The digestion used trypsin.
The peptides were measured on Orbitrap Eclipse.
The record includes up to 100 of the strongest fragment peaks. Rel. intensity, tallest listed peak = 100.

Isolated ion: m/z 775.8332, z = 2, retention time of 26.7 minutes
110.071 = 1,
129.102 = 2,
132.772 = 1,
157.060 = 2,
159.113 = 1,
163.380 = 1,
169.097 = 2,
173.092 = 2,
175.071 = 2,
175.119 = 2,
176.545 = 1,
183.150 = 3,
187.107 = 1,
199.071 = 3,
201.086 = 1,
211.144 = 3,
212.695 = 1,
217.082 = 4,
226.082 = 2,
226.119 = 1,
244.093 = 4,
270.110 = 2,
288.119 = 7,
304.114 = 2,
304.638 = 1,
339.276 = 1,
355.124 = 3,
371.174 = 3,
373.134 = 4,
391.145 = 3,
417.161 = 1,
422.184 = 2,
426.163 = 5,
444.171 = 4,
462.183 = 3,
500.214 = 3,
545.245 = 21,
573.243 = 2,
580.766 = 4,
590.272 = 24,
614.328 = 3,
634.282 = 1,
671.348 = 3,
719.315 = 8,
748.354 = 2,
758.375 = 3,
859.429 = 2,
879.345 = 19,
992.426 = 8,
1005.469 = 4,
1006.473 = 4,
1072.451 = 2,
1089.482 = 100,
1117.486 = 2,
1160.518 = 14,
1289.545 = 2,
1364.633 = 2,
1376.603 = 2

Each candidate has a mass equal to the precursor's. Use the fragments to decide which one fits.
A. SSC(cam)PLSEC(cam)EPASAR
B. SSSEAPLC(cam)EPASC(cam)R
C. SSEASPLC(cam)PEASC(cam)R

Select B (SSSEAPLC(cam)EPASC(cam)R).

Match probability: 0.99
Annotation: 157.06 b2-H2O, 169.10 int AP, 173.09 int EA-CO, 175.07 b2, 175.12 y1, 183.15 int PL-CO, 199.07 int SE-H2O, 201.09 int EA, 211.14 int PL, 217.08 int SE, 244.09 b3-H2O, 270.11 int SEA-H2O, 288.12 int SEA, 304.11 int SSE, 371.17 int PLC(cam), 373.13 b4-H2O, 391.15 b4, 422.18 y3, 444.17 b5-H2O, 462.18 b5, 500.21 int PLC(cam)E, 545.25 y9(2+), 573.24 y5-NH3, 580.77 y10(2+), 590.27 y5, 719.32 y6, 879.35 y7, 992.43 y8, 1072.45 y9-NH3, 1089.48 y9, 1160.52 y10, 1289.55 y11, 1376.60 y12